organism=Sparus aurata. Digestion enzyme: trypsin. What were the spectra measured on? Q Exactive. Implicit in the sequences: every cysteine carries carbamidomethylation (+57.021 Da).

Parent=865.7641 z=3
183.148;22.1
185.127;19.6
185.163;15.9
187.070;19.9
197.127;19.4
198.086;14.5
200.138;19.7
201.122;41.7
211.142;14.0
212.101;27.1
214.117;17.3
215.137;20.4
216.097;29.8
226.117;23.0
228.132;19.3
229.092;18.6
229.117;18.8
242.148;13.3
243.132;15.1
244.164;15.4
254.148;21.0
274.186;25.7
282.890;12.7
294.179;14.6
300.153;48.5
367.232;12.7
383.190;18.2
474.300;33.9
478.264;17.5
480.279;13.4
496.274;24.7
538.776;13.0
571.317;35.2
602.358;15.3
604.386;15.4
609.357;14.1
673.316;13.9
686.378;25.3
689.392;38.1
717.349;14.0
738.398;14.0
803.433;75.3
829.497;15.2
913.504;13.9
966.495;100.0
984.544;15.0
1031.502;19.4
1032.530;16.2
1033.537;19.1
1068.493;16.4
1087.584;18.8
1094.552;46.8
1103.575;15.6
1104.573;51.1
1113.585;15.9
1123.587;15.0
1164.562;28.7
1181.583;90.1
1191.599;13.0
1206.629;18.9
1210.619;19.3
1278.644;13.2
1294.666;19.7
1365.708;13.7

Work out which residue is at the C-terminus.
R (arginine).

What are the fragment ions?
274.19: y2 +VR | 474.30: y4 +SL | 602.36: y5 +Q | 689.39: y6 +S | 803.43: y7 +N | 966.50: y8 +Y | 1094.55: y9 +Q | 1181.58: y10 +S | 1294.67: y11 +L | 1365.71: y12 +A | 187.07: b2 +EG | 300.15: b3 +I | 538.78: y9-H2O^2 | 1164.56: y10-NH3 | 496.27: b5-H2O | 609.36: b6-H2O | 738.40: b7-H2O | 185.13: internal AL | 197.13: internal IT-H2O | 198.09: internal SQ-H2O | 201.12: internal LS | 215.14: internal IT | 216.10: internal SQ | 243.13: internal IE

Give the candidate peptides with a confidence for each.
EGIITIESQDGSALSQYNSQSLVR
Conf.: very strong, 99%

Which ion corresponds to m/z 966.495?
m/z 966.495 corresponds to y8, i.e. the last 8 residues (YNSQSLVR), charge 1+.

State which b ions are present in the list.
b2 and b3.